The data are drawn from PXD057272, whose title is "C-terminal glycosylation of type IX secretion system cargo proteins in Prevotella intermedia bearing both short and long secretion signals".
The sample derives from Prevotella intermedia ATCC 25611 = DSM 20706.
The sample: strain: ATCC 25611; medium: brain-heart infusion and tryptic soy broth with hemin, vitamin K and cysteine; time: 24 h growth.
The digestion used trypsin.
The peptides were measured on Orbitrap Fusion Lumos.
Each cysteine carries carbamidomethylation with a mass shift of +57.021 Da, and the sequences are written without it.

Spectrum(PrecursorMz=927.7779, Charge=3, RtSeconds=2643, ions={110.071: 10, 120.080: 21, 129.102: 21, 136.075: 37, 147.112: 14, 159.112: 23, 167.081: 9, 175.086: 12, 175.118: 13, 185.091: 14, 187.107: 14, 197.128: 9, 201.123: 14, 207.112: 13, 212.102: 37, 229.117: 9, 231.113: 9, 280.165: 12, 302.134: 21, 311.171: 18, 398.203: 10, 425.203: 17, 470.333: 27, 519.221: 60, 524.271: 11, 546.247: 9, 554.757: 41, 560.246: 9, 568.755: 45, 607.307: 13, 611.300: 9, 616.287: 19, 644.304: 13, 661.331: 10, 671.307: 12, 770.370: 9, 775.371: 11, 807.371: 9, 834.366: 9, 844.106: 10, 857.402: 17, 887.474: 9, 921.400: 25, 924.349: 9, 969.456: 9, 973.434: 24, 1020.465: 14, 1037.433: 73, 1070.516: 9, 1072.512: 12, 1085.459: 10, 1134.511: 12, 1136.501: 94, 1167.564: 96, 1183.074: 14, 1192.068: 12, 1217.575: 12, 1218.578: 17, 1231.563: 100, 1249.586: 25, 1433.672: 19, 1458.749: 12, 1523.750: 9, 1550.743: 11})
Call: LDREFNM[+15.9949]DVITTVPNVSYM[+15.9949]VYDK
Confidence: high
Modifications: oxidation on M7 and oxidation on M19; Calculated mass: 2780.3037 Da; Explained intensity: 74%; Backbone bonds with an ion: 15 of 22; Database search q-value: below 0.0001; Protein: Elongation factor 4 (lepA, A0A2D3L8F6); Location: 352-374; Organism: Prevotella intermedia; Observed mass: 2780.312 Da; Order not shown by the fragments: L1-D2, R3-F5, M7-D8, T11-V13, Y21-D22
Assigned peaks: 120.080 imm. F, 129.102 y1-H2O, 136.075 imm. Y, 147.112 y1, 159.112 int. VS-CO, 187.107 int. VS, 197.128 int. VP, 201.123 a2, 212.102 int. PN, 229.117 b2, 311.171 int. VPN, 398.203 int. PNVS, 425.203 y3, 519.221 b8²⁺, 524.271 y4, 560.246 b9-NH3²⁺, 568.755 b9²⁺, 607.307 y5-CH4SO, 616.287 y10²⁺, 644.304 b5-NH3, 661.331 b5, 671.307 y5, 770.370 y6-CH4SO, 775.371 b6, 834.366 y6, 857.402 y7-CH4SO, 921.400 y7, 973.434 b8-CH4SO, 1020.465 y8, 1037.433 b8, 1070.516 y9-CH4SO, 1134.511 y9, 1136.501 b9, 1167.564 y10-CH4SO, 1231.563 y10, 1249.586 b10, 1433.672 b12-H2O, 1550.743 b13